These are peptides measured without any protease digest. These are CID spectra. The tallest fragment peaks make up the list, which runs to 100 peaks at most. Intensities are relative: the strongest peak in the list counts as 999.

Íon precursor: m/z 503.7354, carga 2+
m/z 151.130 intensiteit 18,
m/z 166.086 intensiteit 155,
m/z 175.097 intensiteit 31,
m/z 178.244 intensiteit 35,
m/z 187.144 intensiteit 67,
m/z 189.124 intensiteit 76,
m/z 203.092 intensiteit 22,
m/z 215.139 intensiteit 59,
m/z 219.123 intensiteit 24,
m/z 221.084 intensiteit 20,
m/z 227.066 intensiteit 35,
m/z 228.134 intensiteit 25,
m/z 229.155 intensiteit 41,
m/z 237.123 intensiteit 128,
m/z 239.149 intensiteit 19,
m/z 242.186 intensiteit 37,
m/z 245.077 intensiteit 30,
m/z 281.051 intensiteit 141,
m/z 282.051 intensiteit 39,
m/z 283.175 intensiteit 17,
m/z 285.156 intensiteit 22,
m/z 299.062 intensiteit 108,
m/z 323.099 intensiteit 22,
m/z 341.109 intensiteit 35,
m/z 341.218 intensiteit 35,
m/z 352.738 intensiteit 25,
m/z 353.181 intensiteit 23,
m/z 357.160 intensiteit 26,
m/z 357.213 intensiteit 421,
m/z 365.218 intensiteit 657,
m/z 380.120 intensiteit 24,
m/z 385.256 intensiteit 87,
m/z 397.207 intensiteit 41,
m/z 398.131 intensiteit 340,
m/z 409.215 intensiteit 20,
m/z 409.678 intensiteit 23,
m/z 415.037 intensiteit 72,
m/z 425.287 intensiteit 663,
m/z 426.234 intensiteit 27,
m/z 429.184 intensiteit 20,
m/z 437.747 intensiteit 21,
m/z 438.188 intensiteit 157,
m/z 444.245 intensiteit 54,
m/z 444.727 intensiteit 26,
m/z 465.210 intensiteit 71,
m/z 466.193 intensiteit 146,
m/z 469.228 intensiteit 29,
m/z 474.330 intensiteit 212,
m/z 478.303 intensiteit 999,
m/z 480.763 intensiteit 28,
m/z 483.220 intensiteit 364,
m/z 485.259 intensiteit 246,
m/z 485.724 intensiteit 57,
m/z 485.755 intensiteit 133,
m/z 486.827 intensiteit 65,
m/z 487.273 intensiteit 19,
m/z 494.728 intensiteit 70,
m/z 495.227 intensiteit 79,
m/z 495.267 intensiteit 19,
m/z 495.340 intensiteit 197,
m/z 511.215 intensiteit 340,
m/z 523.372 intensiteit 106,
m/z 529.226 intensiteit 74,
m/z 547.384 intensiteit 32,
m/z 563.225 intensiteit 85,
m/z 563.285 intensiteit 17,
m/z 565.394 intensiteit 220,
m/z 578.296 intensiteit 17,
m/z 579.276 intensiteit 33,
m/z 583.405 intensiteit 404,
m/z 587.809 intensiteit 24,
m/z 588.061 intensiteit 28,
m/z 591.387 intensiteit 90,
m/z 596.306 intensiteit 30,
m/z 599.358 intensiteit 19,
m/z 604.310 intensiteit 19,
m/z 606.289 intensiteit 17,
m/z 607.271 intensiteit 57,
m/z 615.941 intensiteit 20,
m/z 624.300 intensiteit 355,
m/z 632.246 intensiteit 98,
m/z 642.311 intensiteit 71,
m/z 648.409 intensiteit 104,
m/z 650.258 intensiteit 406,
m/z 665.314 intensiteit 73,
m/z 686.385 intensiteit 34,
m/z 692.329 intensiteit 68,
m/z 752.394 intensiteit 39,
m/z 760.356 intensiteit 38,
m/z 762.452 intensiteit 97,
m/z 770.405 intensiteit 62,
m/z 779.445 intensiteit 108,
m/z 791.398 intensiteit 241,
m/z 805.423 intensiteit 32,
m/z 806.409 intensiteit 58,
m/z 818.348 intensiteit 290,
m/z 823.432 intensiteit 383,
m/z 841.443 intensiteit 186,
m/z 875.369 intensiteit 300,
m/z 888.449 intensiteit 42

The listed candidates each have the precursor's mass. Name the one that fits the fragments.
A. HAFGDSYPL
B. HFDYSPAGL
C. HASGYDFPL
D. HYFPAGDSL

HFDYSPAGL, option B.

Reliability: firm
Fragment annotation: 189.124 (y2), 357.213 (y4), 409.678 (b7++), 426.234 (y5-H2O), 429.184 (b8-H2O++), 438.188 (b8++), 444.245 (y5), 494.728 (parent-H2O++), 495.227 (parent-NH3++), 563.225 (b4), 632.246 (b5-H2O), 650.258 (b5), 818.348 (b7), 875.369 (b8)
Probable second peptide in the scan: EDNGIIKAF/2 at m/z 503.76, with 166.086 (y1), 237.123 (y2), 245.077 (b2), 365.218 (y3), 478.303 (y4), 529.226 (b5), 591.387 (y5), 642.311 (b6), 648.409 (y6), 762.452 (y7), 770.405 (b7), 841.443 (b8)